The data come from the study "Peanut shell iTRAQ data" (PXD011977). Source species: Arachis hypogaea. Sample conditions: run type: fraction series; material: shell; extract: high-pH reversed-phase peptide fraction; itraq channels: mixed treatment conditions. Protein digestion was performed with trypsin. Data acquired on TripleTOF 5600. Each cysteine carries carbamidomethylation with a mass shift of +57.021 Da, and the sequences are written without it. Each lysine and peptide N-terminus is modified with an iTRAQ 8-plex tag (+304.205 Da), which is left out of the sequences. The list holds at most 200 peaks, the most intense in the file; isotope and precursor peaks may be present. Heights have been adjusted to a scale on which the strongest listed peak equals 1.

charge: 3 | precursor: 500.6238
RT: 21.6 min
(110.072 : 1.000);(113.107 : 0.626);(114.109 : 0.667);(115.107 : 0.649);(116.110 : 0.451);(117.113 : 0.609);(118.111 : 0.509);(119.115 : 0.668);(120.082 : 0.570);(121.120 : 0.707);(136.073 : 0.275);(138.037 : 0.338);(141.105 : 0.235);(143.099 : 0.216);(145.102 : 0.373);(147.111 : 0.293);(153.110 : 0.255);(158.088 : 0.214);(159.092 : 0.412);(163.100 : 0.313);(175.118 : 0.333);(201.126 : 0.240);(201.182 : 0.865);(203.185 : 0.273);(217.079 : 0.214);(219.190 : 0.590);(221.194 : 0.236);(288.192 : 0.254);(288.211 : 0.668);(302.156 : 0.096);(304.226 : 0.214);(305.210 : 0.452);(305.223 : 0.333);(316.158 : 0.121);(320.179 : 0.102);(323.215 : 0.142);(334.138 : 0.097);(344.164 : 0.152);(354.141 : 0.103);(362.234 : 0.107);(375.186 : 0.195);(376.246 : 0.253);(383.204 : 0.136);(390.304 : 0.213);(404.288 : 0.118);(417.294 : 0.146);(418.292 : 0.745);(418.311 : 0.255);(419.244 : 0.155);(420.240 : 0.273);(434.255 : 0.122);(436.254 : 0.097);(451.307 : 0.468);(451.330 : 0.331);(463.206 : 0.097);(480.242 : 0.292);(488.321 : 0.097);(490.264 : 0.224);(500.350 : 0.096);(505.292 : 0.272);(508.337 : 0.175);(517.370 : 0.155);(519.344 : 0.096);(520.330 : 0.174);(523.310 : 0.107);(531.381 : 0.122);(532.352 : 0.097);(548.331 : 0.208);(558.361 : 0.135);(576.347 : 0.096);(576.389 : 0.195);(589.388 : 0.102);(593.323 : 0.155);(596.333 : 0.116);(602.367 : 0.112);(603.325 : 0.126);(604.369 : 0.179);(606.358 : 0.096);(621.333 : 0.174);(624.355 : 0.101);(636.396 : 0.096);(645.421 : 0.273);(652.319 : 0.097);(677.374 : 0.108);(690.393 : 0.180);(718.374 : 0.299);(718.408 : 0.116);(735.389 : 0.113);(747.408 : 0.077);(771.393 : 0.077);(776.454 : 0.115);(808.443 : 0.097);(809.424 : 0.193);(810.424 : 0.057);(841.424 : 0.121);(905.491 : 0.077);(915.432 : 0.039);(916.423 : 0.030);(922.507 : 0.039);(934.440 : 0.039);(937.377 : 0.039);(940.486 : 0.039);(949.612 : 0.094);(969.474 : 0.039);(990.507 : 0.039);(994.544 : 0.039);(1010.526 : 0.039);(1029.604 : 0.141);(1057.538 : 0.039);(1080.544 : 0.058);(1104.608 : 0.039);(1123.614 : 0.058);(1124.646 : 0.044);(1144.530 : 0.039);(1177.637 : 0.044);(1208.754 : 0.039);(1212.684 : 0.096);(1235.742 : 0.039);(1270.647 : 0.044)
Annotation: 175.118 (y1); 288.211 (y2); 621.333 (y5); 718.374 (y6); 969.474 (y8); 418.292 (b1); 531.381 (b2); 645.421 (b3); 1212.684 (b8); 158.088 (y1-17); 603.325 (y5-18); 302.156 (y5-18^2); 390.304 (a1); 316.158 (int(PAF)); 334.138 (int(AFD)); 110.072 (imm. H); 305.210 (whole tag); 113.107 (tag reporter); 114.109 (tag reporter); 115.107 (tag reporter); 116.110 (tag reporter); 117.113 (tag reporter); 118.111 (tag reporter); 119.115 (tag reporter); 121.120 (tag reporter)
Likeliest peptide: LINHPAFDLR
How sure: 85%
Monoisotopic mass: 1498.8563 Da
Backbone bonds with an ion: 7 of 9
Measured neutral mass: 1498.850 Da